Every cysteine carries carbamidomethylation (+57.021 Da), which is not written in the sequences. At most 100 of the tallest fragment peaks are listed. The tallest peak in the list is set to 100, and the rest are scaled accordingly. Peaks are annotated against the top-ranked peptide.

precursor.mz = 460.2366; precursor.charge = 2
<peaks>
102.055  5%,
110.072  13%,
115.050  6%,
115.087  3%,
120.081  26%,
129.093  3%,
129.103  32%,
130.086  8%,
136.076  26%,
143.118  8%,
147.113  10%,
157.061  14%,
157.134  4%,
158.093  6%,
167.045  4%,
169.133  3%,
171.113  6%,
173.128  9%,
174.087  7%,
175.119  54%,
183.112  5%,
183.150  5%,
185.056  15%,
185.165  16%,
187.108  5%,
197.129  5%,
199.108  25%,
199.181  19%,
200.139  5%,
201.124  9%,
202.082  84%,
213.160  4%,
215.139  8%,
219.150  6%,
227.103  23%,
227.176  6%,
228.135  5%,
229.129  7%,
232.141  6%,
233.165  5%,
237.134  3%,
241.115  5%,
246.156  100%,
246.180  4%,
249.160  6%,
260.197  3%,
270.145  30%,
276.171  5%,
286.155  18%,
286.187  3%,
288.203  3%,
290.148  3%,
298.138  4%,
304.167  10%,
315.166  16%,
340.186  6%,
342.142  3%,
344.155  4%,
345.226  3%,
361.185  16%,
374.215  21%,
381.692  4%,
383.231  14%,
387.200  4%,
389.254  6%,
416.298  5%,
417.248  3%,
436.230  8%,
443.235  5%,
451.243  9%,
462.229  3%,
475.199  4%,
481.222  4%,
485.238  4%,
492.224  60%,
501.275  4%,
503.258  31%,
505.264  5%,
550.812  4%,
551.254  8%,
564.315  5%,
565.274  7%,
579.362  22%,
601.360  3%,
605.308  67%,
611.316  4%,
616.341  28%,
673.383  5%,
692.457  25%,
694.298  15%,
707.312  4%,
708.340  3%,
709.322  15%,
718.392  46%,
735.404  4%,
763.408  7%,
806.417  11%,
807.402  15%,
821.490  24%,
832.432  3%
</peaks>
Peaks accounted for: {"y1 +R": 175.119, "y2 +A": 246.156, "y3 +D": 361.185, "y4 +M": 492.224, "y5 +L": 605.308, "y6 +L": 718.392, "y7 +N": 832.432, "b2 +SN": 202.082, "b3 +L": 315.166, "y1-17": 158.093, "y2-17": 229.129, "y3-17": 344.155, "y4-17": 475.199, "b2-17": 185.056, "b3-17": 298.138, "a2": 174.087}
Best candidate: SNLLMDAR [0.99]
PTMs: none | Formula: C37H66N12O13S | Error: -0.7 ppm | Intensity explained: 39% | Cleavages seen: 7 of 7 | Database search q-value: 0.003 | Organism: Vibrio cholerae | Order not shown by the fragments: none

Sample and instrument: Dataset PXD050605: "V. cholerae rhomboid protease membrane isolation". The material is from Vibrio cholerae O1 biovar El Tor str. N16961. Sample details: strain: N16961; material: membrane fraction; fraction: gel band 10. Peptides were generated by digestion with trypsin. MS instrument: Orbitrap Fusion Lumos.